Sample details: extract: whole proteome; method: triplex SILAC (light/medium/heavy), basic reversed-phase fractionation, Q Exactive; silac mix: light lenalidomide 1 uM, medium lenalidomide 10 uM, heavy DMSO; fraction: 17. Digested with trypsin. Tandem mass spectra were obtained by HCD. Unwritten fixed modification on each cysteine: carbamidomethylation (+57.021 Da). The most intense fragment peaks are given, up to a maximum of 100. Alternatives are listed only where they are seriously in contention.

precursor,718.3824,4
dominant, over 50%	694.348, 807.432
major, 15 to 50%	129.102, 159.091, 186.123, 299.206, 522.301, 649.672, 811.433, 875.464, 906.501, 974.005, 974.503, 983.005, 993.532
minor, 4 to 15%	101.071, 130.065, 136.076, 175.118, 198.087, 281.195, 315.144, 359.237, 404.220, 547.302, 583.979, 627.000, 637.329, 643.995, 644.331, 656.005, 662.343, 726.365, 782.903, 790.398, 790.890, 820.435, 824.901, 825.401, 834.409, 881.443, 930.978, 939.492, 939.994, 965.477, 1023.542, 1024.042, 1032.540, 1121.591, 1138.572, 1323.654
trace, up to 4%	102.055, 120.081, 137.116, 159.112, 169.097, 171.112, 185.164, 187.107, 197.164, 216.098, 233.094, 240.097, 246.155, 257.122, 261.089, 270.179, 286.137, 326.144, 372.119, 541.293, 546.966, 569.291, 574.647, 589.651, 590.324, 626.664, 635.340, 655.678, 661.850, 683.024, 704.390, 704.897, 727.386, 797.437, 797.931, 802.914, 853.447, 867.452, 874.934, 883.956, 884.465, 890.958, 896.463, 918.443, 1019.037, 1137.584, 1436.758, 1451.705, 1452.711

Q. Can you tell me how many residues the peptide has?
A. Residues: 25.

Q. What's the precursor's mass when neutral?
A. First m/z − 1.00728, then × 4: 2869.500 Da.

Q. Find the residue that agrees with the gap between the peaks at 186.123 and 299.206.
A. Between the peaks lies a gap of 113.083, matching leucine or isoleucine (L/I), for which the residue mass is 113.084.

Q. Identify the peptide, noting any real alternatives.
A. GKLPESPKRAEEIWQQSVIGDYLAR
Reliability: 0.99

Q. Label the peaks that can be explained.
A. y1 = 175.118; y2 = 246.155; y3 = 359.237; y4 = 522.301; y5 = 637.329; y6 = 694.348; y7 = 807.432; y7^2 = 404.220; y8 = 906.501; y9 = 993.532; y10 = 1121.591; b2 = 186.123; b3 = 299.206; b12^2 = 661.850; b14^2 = 811.433; b14^3 = 541.293; b15^2 = 875.464; b15^3 = 583.979; b16^2 = 939.492; b16^3 = 626.664; b17^2 = 983.005; b17^3 = 655.678; b18^2 = 1032.540; y7-NH3 = 790.398; b2-NH3 = 169.097; b3-H2O = 281.195; b14-NH3^2 = 802.914; b16-NH3^2 = 930.978; b17-H2O^2 = 974.005; b17-NH3^2 = 974.503; b18-H2O^2 = 1023.542; int SV-CO = 159.112; int IG = 171.112; int SV = 187.107; int QS-H2O = 198.087; int QS = 216.098; int QQ = 257.122; int VIG = 270.179; int IGD = 286.137; int WQ = 315.144; Imm-Q = 101.071; Imm-E = 102.055; Imm-Y = 136.076; Imm-W = 159.091; b16^3 iso1 = 627.000; b16^2 iso1 = 939.994; b18-H2O^2 iso1 = 1024.042

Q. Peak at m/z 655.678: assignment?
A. At m/z 655.678: b17^3, corresponding to the first 17 residues (GKLPESPKRAEEIWQQS), charge 3+.

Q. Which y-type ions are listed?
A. y1, y2, y3, y4, y5, y6, y7, y8, y9 and y10.